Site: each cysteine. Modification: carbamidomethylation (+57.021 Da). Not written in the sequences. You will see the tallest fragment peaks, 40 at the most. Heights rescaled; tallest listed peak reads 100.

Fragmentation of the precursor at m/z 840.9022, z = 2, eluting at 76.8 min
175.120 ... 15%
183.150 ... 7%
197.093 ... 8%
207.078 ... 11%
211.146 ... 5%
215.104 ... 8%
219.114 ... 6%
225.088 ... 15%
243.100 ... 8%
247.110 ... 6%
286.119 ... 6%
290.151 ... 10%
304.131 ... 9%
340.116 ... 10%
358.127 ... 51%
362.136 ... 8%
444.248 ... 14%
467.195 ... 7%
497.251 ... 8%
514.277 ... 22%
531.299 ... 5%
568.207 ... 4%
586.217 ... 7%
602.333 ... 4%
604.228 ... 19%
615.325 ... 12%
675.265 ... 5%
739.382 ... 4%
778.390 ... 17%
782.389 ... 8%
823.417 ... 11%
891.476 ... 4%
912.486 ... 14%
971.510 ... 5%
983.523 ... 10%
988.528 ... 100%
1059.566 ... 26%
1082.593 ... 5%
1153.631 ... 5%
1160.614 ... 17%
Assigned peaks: 175.120 [y1 +R] | 514.277 [y4 +PQN] | 615.325 [y5 +T] | 778.390 [y6 +Y] | 891.476 [y7 +I] | 988.528 [y8 +P] | 1059.566 [y9 +A] | 1160.614 [y10 +T] | 243.100 [b2 +(ac)-EA] | 358.127 [b3 +D] | 497.251 [y4-NH3] | 971.510 [y8-NH3] | 225.088 [b2-H2O] | 340.116 [b3-H2O] | 604.228 [b5-H2O] | 675.265 [b6-H2O] | 215.104 [a2] | 183.150 [internal PI-CO] | 211.146 [internal PI]
Sequence: (ac)-EADYTAPIYTPQNR
Confidence: moderate

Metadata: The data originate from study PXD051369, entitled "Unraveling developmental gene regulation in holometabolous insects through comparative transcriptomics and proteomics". Sample origin: Bombyx mori. Conditions of this sample: material: whole animal; time: egg, freshly laid (white); stage: egg. For digestion, trypsin was used. Instrument: Orbitrap Exploris 480; fragmentation: HCD.